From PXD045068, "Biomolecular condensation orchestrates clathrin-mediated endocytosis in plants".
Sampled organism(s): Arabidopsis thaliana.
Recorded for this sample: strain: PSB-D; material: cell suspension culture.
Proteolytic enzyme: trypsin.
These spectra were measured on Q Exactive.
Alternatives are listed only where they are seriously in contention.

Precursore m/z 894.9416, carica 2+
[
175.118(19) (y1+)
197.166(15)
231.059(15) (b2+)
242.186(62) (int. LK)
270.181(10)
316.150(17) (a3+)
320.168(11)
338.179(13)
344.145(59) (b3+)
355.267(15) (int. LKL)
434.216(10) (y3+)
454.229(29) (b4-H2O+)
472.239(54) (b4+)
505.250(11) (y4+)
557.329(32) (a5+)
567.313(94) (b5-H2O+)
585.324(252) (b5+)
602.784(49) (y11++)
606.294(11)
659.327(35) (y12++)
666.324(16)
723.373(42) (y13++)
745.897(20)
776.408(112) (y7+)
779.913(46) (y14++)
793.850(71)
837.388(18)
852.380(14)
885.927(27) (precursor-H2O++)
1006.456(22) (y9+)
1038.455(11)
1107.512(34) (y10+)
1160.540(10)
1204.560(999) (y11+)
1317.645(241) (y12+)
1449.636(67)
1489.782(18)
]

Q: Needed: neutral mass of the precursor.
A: 1787.869 Da, which is the difference m/z − 1.00728 multiplied by 2.

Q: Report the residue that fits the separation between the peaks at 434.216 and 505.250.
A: Between the peaks lies a gap of 71.034, matching alanine (A), for which the residue mass is 71.037.

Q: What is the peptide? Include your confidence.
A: {"DDLKLPTDDGLTAQMR": "firm"}

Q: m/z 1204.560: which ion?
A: The peak at m/z 1204.560 is y11+: the last 11 residues (PTDDGLTAQMR), charge 1+.

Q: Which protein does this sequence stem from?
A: Eukaryotic translation initiation factor 5A-2 (ELF5A-2, Q93VP3), residues 112 to 127 (not unique: other genes encoding it, 2).

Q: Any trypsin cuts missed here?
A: The sequence shows 1: after K4.